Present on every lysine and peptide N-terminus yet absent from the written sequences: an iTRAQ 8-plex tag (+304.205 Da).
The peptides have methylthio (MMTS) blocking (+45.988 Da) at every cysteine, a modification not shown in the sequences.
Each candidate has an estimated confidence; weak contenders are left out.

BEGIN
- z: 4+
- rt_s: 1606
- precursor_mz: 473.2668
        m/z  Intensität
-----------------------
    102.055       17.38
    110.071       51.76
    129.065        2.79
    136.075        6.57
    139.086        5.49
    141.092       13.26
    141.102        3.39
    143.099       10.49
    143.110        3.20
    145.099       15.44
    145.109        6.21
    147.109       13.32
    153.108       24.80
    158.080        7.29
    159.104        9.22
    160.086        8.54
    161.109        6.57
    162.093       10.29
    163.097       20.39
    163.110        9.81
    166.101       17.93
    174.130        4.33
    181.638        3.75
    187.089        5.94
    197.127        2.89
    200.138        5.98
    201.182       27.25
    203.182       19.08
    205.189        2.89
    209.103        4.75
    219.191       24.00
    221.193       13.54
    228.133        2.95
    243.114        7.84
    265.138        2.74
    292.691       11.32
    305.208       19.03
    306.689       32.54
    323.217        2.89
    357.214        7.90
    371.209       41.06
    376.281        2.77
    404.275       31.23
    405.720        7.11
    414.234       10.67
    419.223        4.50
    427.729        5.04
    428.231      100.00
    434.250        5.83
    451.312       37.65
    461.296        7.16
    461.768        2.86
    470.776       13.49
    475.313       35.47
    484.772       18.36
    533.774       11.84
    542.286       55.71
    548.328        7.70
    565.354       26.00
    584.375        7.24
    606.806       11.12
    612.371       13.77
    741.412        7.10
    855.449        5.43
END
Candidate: VAHENIDEINK (99%)
Calculated mass: 1889.0468 Da
Error: -4.6 ppm
Explained intensity: 59%
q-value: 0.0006
Assignments: 451.312: y1 +K, 565.354: y2 +N, 404.275: b1 +V, 475.313: b2 +A, 612.371: b3 +H, 306.689: b3++, 741.412: b4 +E, 371.209: b4++, 855.449: b5 +N, 428.231: b5++, 484.772: b6++ +I, 542.286: b7++ +D, 606.806: b8++ +E, 548.328: y2-NH3, 419.223: b5-H2O++, 533.774: b7-NH3++, 376.281: a1, 584.375: a3, 200.138: internal NI-CO, 209.103: internal AH, 228.133: internal NI, 102.055: imm. E, 110.071: imm. H, 305.208: tag ion

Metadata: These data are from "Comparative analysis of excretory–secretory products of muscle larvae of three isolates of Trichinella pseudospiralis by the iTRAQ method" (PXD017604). Sample species: Trichinella pseudospiralis. Conditions of this sample: material: excretory-secretory products of muscle larvae; time: muscle larva stage; isolates mixed: USA, Australia, Russia (2 channels each). Enzyme used for proteolysis: trypsin. Instrument used: Q Exactive.